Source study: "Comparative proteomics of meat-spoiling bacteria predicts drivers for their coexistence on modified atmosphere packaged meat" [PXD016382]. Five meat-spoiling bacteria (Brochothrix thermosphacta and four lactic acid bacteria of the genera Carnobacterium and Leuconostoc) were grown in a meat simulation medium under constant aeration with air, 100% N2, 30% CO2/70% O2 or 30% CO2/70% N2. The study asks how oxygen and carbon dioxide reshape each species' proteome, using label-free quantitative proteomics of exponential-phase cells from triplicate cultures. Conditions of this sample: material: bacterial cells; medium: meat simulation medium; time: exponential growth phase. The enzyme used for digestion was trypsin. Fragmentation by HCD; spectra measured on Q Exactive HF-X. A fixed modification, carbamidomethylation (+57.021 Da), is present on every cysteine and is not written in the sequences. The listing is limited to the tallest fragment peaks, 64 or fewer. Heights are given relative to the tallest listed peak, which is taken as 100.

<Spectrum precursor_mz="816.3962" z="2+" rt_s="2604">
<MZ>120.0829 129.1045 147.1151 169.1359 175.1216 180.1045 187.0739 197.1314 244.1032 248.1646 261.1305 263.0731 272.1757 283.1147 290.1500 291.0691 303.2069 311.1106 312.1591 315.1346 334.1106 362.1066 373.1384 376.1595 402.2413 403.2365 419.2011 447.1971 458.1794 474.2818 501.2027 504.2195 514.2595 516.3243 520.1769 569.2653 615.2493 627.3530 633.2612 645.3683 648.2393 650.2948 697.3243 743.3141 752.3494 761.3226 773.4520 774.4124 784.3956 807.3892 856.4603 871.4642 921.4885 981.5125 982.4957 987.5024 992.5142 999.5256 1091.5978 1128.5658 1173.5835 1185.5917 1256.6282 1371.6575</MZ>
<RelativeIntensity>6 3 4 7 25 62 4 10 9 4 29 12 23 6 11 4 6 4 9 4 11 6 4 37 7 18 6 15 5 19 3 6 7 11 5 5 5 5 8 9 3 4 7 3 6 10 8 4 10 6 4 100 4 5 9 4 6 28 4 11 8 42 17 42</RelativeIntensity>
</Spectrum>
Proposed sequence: LM(+15.99)DAGEQPEEILDR
How sure: 99%
Modified residues: oxidation on M2 | Monoisotopic mass: 1630.7509 Da | Explained intensity: 69% | Source protein: 33 kDa chaperonin (hslO, A0A5F0MN35) | Organism: Carnobacterium divergens | Observed mass: 1630.778 Da | Stretches of unproven order: L1-M2
Peak assignments: y7 = 871.46, y12 = 1371.66, y10 = 1185.59, b3 = 376.16, b2 = 261.13, y8 = 999.53, y1 = 175.12, y3 = 403.24, y11 = 1256.63, b4 = 447.20, M(+15.99)D internal = 263.07, y2 = 290.15, M(+15.99)DA internal = 334.11, y4 = 516.32, y9 = 1128.57, b2-CH4SO = 197.13, prec-CH4SO(2+) = 784.40, b7 = 761.32, y8-NH3 = 982.50, b3-CH4SO = 312.16, y5 = 645.37, b6 = 633.26, b7-CH4SO = 697.32, prec-H2O(2+) = 807.39, a4 = 419.20, b5 = 504.22, b6-CH4SO = 569.27, b6-H2O = 615.25, y8-H2O = 981.51, y5-H2O = 627.35, GEQ internal = 315.13, DAGE internal = 373.14, DA internal = 187.07, y6 = 774.41, b7-H2O = 743.31